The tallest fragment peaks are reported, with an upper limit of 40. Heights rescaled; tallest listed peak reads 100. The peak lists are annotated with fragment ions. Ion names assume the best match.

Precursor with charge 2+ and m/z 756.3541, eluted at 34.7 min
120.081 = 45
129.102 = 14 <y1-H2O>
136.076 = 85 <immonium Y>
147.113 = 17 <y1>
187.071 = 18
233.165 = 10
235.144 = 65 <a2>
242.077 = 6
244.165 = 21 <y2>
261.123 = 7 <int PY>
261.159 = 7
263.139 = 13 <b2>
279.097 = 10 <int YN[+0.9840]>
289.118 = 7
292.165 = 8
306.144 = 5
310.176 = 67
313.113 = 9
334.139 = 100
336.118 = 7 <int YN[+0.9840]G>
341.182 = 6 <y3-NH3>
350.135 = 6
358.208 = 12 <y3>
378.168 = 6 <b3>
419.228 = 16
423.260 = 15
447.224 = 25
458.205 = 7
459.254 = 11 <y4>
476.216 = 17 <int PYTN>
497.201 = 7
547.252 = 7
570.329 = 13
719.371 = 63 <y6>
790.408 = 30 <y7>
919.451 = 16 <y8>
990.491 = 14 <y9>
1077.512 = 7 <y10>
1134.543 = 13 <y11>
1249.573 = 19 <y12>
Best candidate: VYN[+0.9840]GSAEAPYTNPK
Match confidence: 99%
Other contenders: none in contention
Modified residues: deamidation on N3; Molecular formula: C67H98N16O24; Calculated mass: 1510.6940 Da; Intensity explained: 55%; Bond coverage: 11 of 13; Organism: Drosophila melanogaster; Measured neutral mass: 1510.694 Da; Residues the ladder does not order: V1-Y2, P9-Y10

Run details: Biological source: Drosophila melanogaster. The peptides come from proteins digested with trypsin. The instrument was Q Exactive, and the fragmentation method was HCD.